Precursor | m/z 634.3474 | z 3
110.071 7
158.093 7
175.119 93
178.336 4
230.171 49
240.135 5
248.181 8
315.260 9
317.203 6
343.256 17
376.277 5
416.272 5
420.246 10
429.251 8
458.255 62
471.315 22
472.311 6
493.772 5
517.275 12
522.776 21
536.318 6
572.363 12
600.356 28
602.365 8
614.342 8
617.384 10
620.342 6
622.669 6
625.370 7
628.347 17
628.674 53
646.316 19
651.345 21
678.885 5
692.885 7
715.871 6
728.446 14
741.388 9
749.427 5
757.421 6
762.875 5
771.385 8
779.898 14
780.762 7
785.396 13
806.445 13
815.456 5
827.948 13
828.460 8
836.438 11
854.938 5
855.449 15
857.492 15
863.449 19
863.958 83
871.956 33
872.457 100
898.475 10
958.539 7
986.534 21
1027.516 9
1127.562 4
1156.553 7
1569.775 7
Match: LQEK[+229.1629]EELRELNDR
ID confidence: 99%
Other contenders: none
Modifications: a TMT 6/10/11-plex tag on K4
Chemical formula: C77[13C]4H138N23[15N]O28
Precursor error: -0.7 ppm
Cleavages seen: 8 of 12
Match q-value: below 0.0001
Observed mass: 1900.020 Da
Ion assignments:
y1 175.119
b12 2+ 863.958
y7 2+ 458.255
parent-NH3 3+ 628.674
whole tag 230.171
b6 986.534
y8 2+ 522.776
y5 646.316
parent-H2O 3+ 628.347
b12-NH3 2+ 855.449
b5 857.492
b4 728.446
b11 2+ 806.445
y6-NH3 785.396
y4 517.275
y7-NH3 898.475
b5-H2O 2+ 420.246
y8-NH3 1027.516
b5 2+ 429.251
y9-NH3 1156.553
b9 2+ 692.885
y1-NH3 158.093
a6 958.539
y10-NH3 2+ 757.421
b6 2+ 493.772
b10 2+ 749.427

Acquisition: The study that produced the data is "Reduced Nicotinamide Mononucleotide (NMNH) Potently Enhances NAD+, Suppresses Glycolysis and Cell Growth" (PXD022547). This sample is of Homo sapiens origin. Recorded for this sample: material: cultured cells. The proteins had been digested by trypsin. Instrument = Orbitrap Fusion Lumos; fragmentation = HCD.